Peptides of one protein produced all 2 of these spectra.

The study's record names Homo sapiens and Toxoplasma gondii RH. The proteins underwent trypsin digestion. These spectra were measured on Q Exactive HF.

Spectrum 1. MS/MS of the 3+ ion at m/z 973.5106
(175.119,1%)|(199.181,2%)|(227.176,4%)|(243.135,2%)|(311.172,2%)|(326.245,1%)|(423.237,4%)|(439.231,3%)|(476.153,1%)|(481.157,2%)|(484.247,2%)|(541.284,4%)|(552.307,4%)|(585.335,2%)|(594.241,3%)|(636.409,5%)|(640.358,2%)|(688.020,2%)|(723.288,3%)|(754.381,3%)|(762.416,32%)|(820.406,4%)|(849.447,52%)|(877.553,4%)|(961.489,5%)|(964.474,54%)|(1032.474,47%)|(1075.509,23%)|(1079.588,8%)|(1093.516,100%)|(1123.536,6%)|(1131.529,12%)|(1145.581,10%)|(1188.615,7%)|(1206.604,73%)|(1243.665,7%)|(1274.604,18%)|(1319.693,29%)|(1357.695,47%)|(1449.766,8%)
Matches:
#1 IIVPNVQLSDYDIELIEDSPLEFTR, confident, 99%
Identified fragments: y9+ at 1093.516, y10+ at 1206.604, y8+ at 964.474, y7+ at 849.447, b12+ at 1357.695, y6+ at 762.416, y11+ at 1319.693, y9-H2O+ at 1075.509, b6+ at 636.409, b2+ at 227.176, y3+ at 423.237, b8+ at 877.553, PNVQ internal at 439.231, a2+ at 199.181, IE internal at 243.135, VPN internal at 311.172, SDYD internal at 481.157, b3+ at 326.245, y1+ at 175.119

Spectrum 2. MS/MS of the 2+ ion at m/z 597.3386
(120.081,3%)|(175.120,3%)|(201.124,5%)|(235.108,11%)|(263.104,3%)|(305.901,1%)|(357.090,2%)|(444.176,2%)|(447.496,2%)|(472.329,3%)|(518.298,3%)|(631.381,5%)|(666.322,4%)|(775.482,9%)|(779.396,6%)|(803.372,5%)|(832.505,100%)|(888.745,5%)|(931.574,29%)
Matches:
#1 DFVGGFVALLR, confident, 99%
Identified fragments: y8+ at 832.505, y9+ at 931.574, a2+ at 235.108, y7+ at 775.482, y4+ at 472.329, imm(F) at 120.081, b2+ at 263.104, y1+ at 175.120

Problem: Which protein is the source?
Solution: Importin-alpha re-exporter, putative (BN1205_056990, A0A125YW03, Toxoplasma gondii).

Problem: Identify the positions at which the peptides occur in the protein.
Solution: DFVGGFVALLR (282-292), IIVPNVQLSDYDIELIEDSPLEFTR (407-431).

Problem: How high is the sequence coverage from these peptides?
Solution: Coverage: 36 of 1049 residues, 3%.